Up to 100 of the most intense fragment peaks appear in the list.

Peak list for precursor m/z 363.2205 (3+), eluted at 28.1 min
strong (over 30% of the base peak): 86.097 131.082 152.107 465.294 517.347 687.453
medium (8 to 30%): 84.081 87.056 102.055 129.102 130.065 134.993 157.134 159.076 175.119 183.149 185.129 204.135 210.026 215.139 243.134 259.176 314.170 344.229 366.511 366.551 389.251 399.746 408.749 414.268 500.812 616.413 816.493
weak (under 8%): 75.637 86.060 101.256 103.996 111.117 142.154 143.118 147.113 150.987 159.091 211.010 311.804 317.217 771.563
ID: SALEAVKTLR
Conf.: very high, 99%
Next best: none
Monoisotopic mass: 1086.6397 Da
Explained intensity: 70%
Neutral mass: 1086.640 Da
Annotation:
* 84.081 = K-NH3 immonium
* 86.097 = L/I immonium
* 102.055 = E immonium
* 131.082 = a2
* 157.134 = int AL-CO
* 159.076 = b2
* 175.119 = y1
* 185.129 = int AL
* 215.139 = int TL
* 243.134 = int LE
* 259.176 = y4²⁺
* 314.170 = int ALE
* 344.229 = y6²⁺
* 389.251 = y3
* 399.746 = y7-H2O²⁺
* 408.749 = y7²⁺
* 465.294 = y8²⁺
* 500.812 = y9²⁺
* 517.347 = y4
* 616.413 = y5
* 687.453 = y6
* 816.493 = y7

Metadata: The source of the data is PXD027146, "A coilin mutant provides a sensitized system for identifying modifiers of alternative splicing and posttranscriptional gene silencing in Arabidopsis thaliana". The sample originates from Arabidopsis thaliana. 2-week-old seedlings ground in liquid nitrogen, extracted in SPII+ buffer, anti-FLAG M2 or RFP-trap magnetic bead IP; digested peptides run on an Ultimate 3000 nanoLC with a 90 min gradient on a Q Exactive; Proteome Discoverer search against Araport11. Experimental condition: strain: Col-0; material: seedlings; time: 2 weeks old. The proteins underwent trypsin digestion. These are HCD spectra acquired on Q Exactive.